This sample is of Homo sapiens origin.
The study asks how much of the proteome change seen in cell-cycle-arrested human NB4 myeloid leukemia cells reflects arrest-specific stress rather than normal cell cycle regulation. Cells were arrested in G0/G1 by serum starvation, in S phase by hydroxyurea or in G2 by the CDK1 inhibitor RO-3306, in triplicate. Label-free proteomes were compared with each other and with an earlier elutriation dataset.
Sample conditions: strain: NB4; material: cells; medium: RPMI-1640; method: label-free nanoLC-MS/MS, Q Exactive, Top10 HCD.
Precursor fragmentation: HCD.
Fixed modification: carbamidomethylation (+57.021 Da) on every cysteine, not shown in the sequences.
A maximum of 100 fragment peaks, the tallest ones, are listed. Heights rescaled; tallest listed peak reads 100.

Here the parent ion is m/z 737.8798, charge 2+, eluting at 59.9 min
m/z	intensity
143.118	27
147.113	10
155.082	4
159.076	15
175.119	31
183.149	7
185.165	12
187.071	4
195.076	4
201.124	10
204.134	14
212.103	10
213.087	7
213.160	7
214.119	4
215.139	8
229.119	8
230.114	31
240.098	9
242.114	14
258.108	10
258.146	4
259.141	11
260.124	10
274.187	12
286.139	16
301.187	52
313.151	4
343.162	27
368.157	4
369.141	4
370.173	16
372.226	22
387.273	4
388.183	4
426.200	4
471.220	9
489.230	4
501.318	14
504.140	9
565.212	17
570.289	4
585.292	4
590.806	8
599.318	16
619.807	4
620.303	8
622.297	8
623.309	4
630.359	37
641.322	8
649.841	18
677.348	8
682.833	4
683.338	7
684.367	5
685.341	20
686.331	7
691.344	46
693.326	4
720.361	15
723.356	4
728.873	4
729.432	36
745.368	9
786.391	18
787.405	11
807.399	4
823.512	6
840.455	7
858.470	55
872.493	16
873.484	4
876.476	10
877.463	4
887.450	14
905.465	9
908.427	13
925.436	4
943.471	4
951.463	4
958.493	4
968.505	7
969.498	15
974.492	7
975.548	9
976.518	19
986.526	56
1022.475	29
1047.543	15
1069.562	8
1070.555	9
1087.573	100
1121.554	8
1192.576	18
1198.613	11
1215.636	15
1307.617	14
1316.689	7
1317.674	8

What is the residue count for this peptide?
13 amino acid residues.

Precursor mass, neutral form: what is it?
Subtract 1.00728 from the m/z and multiply the result by 2: 1473.745 Da.

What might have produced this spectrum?
SATQTQEVENLVR 0.99

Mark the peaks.
1087.573 y9, 986.526 y8, 858.470 y7, 630.359 y5, 729.432 y6, 230.114 internal-TQ, 175.119 y1, 343.162 internal-VEN, 649.841 y11-H2O^2, 599.318 y10-H2O^2, 370.173 b4-H2O, 159.076 b2, 1215.636 y10, 969.498 y8-NH3, 242.114 b3-H2O, 501.318 y4, 185.165 internal-LV-CO, 274.187 y2, 1198.613 y10-NH3, 212.103 internal-TQ-H2O, 258.108 internal-QE, 201.124 internal-EV-CO, 260.124 b3, 1070.555 y9-NH3, 240.098 internal-QE-H2O, 471.220 b5-H2O, 1069.562 y9-H2O, 229.119 internal-EV, 213.160 internal-LV, 968.505 y8-H2O, 840.455 y7-H2O, 1316.689 y11, 728.873 precursor-H2O^2, 388.183 b4, 387.273 y3, 489.230 b5

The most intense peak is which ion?
Identity of m/z 1087.573: y9 - the last 9 residues (TQEVENLVR), charge 1+.

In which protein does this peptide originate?
ATP-dependent RNA helicase DDX55 (DDX55, Q8NHQ9), residues 202 to 214.

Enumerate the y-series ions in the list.
y1, y2, y3, y4, y5, y6, y7, y8, y9, y10 and y11.

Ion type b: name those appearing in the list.
b2, b3, b4 and b5.